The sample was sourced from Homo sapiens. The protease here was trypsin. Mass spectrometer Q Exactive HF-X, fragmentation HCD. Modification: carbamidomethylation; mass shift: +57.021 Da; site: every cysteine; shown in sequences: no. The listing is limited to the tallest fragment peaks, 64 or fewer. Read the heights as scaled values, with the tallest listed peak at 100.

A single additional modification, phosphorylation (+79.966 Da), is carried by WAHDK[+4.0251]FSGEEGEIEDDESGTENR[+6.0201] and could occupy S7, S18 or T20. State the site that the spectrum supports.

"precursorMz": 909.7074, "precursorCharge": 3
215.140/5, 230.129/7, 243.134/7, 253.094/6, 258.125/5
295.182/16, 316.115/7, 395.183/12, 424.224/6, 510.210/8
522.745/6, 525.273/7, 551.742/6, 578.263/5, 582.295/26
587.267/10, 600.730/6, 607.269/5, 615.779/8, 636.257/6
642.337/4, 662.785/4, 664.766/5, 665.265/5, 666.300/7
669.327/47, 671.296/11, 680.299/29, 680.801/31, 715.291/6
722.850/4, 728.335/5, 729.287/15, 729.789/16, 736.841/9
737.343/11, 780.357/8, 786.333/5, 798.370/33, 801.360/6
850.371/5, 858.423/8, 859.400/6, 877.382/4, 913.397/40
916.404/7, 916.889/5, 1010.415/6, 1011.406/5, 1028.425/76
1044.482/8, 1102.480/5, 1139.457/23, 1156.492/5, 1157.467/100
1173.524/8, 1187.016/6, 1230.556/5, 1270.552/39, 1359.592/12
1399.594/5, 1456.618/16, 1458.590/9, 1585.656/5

Evidence: y6 at 669.327, y9 at 1028.425 and y10 at 1157.467. Fits S7. Does not fit S18. Modification at S7 explains y6 at 669.327, y9 at 1028.425 and y10 at 1157.467; modification at T20 does not. The peptide is WAHDK[+4.0251]FS[+79.9663]GEEGEIEDDESGTENR[+6.0201], with the modification on S7.

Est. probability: 0.99
Peak identities: [(1157.467, "y10"), (1028.425, "y9"), (669.327, "y6"), (913.397, "y8"), (1270.552, "y11"), (798.370, "y7"), (680.801, "b12-H3PO4(2+) M+1"), (680.299, "b12-H3PO4(2+)"), (582.295, "y5"), (1139.457, "y10-H2O"), (1456.618, "y13"), (729.789, "b12(2+) M+1"), (295.182, "y2"), (729.287, "b12(2+)"), (1359.592, "b12-H3PO4"), (395.183, "b3"), (737.343, "b13-H3PO4(2+) M+1"), (587.267, "b10-H3PO4(2+)"), (736.841, "b13-H3PO4(2+)"), (510.210, "b4"), (615.779, "b11-H3PO4(2+)"), (1173.524, "b10-H3PO4"), (1044.482, "b9-H3PO4"), (780.357, "y7-H2O"), (858.423, "b7-H3PO4"), (230.129, "a2"), (525.273, "y4"), (243.134, "int(EI)"), (316.115, "int(GEE)"), (801.360, "b14-H3PO4(2+)"), (1010.415, "y9-H2O"), (424.224, "y3"), (522.745, "b9-H3PO4(2+)"), (253.094, "int(HD)"), (636.257, "b10(2+)"), (1399.594, "y12"), (665.265, "b11(2+) M+1"), (215.140, "int(EI-CO)"), (258.125, "b2"), (1585.656, "y14"), (1011.406, "y9-NH3"), (664.766, "b11(2+)"), (1230.556, "b11-H3PO4"), (642.337, "b5")]